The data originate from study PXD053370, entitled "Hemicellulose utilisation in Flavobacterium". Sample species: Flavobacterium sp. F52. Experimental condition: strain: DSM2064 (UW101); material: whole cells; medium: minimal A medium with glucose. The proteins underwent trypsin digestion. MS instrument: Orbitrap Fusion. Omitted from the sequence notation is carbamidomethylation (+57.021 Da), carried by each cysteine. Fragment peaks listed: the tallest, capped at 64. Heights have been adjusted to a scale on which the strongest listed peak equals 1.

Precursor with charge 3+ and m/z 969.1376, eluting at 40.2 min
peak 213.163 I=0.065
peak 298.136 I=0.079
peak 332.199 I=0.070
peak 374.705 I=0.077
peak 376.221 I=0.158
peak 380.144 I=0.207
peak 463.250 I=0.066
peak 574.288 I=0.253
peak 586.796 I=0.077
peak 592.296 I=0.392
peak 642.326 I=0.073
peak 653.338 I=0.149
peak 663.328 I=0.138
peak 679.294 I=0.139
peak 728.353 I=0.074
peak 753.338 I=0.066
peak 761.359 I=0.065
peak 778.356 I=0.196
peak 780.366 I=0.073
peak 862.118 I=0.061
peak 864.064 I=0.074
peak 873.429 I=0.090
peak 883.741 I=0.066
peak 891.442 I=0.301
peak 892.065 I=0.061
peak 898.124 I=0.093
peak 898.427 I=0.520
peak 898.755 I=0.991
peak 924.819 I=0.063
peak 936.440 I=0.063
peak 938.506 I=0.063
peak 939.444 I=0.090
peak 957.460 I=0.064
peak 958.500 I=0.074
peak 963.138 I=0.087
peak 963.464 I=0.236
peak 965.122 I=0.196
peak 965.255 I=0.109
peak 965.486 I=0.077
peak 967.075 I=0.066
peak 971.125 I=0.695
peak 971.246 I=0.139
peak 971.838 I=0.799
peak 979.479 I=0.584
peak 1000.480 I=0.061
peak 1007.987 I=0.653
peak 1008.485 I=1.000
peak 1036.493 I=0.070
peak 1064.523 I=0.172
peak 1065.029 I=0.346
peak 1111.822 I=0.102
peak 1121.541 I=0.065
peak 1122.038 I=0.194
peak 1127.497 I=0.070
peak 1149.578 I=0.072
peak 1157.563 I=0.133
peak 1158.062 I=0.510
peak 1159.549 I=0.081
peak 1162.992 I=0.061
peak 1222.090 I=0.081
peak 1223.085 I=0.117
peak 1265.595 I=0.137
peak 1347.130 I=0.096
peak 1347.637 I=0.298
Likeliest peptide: VIYSEADLGPQTYYVDKQDIMMGLR, probable
Mods: none
Theoretical neutral mass: 2904.4038 Da
Precursor error: -4.4 ppm
Precursor neutral mass: 2904.391 Da
Order taken from the database: V1-I2, P10-Y14, V15-K17, Q18-R25
Identified fragments: 963.464 -> y(8), 653.338 -> y(11)++, 979.479 -> y(16)++, 1007.987 -> y(17)++, 1064.523 -> y(18)++, 1122.038 -> y(19)++, 1157.563 -> y(20)++, 1222.090 -> y(21)++, 1265.595 -> y(22)++, 1347.130 -> y(23)++, 213.163 -> b(2), 376.221 -> b(3), 463.250 -> b(4), 592.296 -> b(5), 663.328 -> b(6), 778.356 -> b(7), 891.442 -> b(8), 574.288 -> b(5)-H2O, 873.429 -> b(8)-H2O, 963.138 -> p-H2O+++, 380.144 -> int YSE, 1008.485 -> y(17)++ isotope, 1065.029 -> y(18)++ isotope, 1347.637 -> y(23)++ isotope